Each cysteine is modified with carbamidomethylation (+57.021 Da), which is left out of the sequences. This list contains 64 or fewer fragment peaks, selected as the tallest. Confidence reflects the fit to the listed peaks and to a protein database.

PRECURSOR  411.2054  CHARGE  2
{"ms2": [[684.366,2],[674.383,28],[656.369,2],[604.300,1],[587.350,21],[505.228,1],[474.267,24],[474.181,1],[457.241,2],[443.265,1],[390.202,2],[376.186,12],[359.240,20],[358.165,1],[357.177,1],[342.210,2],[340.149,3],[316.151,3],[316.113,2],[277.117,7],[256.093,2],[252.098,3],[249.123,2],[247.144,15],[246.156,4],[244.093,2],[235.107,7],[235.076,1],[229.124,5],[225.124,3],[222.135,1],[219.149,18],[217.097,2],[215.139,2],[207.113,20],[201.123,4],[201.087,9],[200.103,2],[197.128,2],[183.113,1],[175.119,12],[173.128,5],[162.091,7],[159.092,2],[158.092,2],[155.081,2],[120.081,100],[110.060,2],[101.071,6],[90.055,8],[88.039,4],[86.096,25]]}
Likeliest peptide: VFELDQA, fairly high, 85%
PTMs: none
Molecular formula: C37H56N8O13
Bonds covered: 4 of 6
Organism: Cupriavidus metallidurans
Order taken from the database: V1-F2, L4-D5
Annotated peaks: 90.055 = y1, 247.144 = b2, 376.186 = b3, 604.300 = b5, 200.103 = y2-H2O, 201.087 = y2-NH3, 316.113 = y3-NH3, 219.149 = a2, 244.093 = int DQ, 249.123 = int FE-CO, 277.117 = int FE, 357.177 = int LDQ, 390.202 = int FEL, 505.228 = int FELD, 86.096 = immonium L/I, 88.039 = immonium D, 101.071 = immonium Q, 120.081 = immonium F

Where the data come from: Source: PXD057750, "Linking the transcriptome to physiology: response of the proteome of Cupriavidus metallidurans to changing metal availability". Material from Cupriavidus metallidurans CH34 was analysed. Sample conditions: medium: Tris-buffered mineral salt medium with sodium gluconate. Proteins were digested with trypsin. Note that the data were acquired on Orbitrap Exploris 480 with HCD fragmentation.